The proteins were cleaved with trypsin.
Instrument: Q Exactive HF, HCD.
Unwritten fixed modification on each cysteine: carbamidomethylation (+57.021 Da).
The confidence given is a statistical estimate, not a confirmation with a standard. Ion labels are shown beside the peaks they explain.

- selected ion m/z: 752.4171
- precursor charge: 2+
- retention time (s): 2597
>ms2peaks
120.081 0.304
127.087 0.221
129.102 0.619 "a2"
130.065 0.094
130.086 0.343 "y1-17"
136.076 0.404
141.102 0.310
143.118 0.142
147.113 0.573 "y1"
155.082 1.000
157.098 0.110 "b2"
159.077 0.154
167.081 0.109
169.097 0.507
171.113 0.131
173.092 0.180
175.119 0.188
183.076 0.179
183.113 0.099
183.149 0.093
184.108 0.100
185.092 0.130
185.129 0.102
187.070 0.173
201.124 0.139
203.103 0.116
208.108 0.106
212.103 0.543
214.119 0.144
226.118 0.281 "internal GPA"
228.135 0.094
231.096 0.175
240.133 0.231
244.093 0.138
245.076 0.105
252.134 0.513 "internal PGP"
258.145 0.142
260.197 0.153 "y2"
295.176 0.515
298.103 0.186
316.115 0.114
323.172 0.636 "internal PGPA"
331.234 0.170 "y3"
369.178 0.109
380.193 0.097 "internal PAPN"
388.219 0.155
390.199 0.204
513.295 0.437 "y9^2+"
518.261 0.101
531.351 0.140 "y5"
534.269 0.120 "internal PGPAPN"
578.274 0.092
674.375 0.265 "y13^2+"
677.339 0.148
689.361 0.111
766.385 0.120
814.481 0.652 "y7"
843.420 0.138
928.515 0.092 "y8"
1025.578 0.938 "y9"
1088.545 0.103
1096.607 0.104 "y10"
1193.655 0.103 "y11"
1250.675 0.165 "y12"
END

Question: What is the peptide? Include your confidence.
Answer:
1. GVPGPAPNPWTVALK (prob. 99%)

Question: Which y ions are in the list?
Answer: y1, y2, y3, y5, y7, y8, y9, y10, y11, y12 and y13.

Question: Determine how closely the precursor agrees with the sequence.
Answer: The calculated m/z equals 752.4196; accordingly, the error equals -3.3 ppm.